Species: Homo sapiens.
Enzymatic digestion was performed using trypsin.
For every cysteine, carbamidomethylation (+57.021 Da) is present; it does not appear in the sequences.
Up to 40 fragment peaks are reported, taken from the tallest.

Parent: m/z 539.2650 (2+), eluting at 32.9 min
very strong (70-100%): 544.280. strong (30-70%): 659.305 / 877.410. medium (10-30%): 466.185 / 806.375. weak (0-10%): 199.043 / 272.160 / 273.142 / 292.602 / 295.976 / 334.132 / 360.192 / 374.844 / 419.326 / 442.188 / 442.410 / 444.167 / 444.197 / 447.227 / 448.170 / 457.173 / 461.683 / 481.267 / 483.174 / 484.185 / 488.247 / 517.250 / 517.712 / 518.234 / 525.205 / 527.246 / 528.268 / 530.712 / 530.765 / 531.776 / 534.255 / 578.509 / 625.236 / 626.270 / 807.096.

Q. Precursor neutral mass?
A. 1076.515 Da [(m/z − 1.00728) × 2].

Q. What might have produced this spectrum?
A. SLAFDPSGQR - 0.99

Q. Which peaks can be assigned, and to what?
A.
  272.160 b3
  360.192 y3
  447.227 y4
  527.246 y5-NH3
  534.255 b5
  544.280 y5
  659.305 y6
  806.375 y7
  877.410 y8

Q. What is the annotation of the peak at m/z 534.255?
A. It is b5 at m/z 534.255: the first 5 residues (SLAFD), charge 1+.

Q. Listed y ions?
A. y3, y4, y5, y6, y7 and y8.

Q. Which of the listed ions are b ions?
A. b3 and b5.